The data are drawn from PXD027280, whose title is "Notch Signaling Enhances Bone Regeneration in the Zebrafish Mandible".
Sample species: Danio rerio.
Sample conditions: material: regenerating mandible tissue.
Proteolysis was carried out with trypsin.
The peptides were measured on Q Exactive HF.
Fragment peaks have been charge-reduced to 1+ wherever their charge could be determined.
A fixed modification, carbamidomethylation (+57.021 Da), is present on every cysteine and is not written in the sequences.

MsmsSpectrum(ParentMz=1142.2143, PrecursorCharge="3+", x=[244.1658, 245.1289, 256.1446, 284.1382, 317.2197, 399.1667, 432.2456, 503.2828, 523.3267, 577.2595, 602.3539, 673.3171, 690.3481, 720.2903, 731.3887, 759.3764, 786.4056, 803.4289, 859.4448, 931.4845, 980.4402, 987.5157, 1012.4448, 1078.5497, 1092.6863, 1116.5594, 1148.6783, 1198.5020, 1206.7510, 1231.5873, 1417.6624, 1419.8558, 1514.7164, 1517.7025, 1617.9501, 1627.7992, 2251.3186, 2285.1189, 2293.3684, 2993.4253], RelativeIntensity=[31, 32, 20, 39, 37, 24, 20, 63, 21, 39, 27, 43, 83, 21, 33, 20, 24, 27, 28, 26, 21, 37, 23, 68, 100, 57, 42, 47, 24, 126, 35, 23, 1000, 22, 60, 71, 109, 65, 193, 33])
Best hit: ANVEYILQFGSTDDPFLPWDEQQEVADGLK (confident, 99%)
Precursor error: +1.9 ppm
Protein match: Retinoblastoma-binding protein 9 (rbbp9, Q1MT41)
Measured neutral mass: 3423.621 Da
Order taken from the database: A1-Y5, G10-F16, G28-K30
Identified fragments:
- 317.2197: y3
- 432.2456: y4
- 503.2828: y5
- 602.3539: y6
- 731.3887: y7
- 859.4448: y8
- 987.5157: y9
- 1116.5594: y10
- 1231.5873: y11
- 1417.6624: y12
- 1514.7164: y13
- 1627.7992: y14
- 577.2595: b5
- 690.3481: b6
- 803.4289: b7
- 931.4845: b8
- 1078.5497: b9
- 2993.4253: b26
- 673.3171: b6-NH3
- 786.4056: b7-NH3
- 245.1289: internal-PF
- 256.1446: internal-PW-CO
- 284.1382: internal-PW
- 399.1667: internal-PWD